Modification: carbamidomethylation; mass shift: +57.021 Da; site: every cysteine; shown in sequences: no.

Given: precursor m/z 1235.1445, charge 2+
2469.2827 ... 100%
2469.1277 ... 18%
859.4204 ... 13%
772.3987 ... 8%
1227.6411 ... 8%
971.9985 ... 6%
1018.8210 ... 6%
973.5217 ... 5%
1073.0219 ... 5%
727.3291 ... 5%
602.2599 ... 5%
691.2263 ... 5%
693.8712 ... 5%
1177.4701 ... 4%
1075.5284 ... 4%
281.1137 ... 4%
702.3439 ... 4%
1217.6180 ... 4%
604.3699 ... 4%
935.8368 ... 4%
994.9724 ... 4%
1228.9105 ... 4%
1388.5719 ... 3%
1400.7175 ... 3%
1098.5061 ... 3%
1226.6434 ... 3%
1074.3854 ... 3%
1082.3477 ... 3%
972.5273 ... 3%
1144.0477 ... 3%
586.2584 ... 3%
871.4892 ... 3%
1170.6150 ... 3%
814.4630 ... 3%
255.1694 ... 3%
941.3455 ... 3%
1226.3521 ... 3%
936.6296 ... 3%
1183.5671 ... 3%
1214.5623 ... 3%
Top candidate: VLLDSPETTITINNVSPDQWVK [60%]
Observed mass: 2468.274 Da
Marked peaks: y6 at 772.3987 | y7 at 859.4204 | y12 at 1400.7175 | b11 at 1170.6150 | precursor-NH3++ at 1226.6434 | precursor at 2469.2827

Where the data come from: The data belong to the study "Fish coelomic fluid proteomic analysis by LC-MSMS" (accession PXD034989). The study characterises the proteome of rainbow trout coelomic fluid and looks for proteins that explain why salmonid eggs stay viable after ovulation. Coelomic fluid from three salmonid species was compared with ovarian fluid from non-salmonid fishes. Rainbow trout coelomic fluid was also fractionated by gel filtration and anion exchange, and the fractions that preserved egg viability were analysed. Enzyme used for proteolysis: trypsin. Spectra were acquired on timsTOF Pro.